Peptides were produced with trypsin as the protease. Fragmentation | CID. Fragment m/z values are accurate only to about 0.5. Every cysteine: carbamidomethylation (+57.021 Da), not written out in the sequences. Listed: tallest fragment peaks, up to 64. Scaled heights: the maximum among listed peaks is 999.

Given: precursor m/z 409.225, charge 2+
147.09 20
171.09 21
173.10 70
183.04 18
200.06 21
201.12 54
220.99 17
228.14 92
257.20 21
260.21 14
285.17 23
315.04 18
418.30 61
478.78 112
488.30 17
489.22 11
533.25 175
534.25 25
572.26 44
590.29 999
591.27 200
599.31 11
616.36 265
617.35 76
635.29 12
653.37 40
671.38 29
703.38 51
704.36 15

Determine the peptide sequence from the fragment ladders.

For the precursor at m/z 409.225 in charge state 2+, the neutral mass is 816.435 Da.

y ions: C-terminus first, starting mass water plus a proton (19.018):
y1 147.09: +128.07 = K/Q
y2 260.21: +113.12 = L/I
y4 418.30: +158.09 = maybe A + S, or G + T; order not shown
y5 533.25: +114.95 = D
y6 590.29: +57.04 = G
y7 703.38: +113.09 = L/I
How far from the last y ion to MH+? 114.06 = perhaps N, or G + G

Reading the b ions from the N-terminus, with a proton (1.007) as the start:
b(n) 228.14: +227.13 = maybe A + R, or K/Q + V, or L/I + N; order not shown
b(n) 285.17: +57.03 = G
b(n) 671.38: +386.21 = an unread stretch
From the last b ion up to MH+ less water: 128.05 = K/Q

The steps fix (114.06 Da)LGD(158.09 Da)L(K/Q), where a mass stands for residues that they leave open. Mass does not tell L from I, so L stands for either.

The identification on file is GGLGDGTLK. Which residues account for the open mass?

GG weighs 114.043, for the gap of 114.06.
GT weighs 158.069, for the gap of 158.09.
Total: 816.434 Da calculated, 816.435 Da from the precursor.

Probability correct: 99%
Ions assigned:
ion	m/z
y(1)+	147.09
a(3)+	200.06
b(3)+	228.14
a(4)+	257.20
y(2)+	260.21
b(4)+	285.17
y(4)+	418.30
y(5)+	533.25
y(5)+ iso1	534.25
y(6)-H2O+	572.26
y(6)+	590.29
y(6)+ iso1	591.27
b(8)-H2O+	653.37
b(8)+	671.38
y(7)+	703.38
y(7)+ iso1	704.36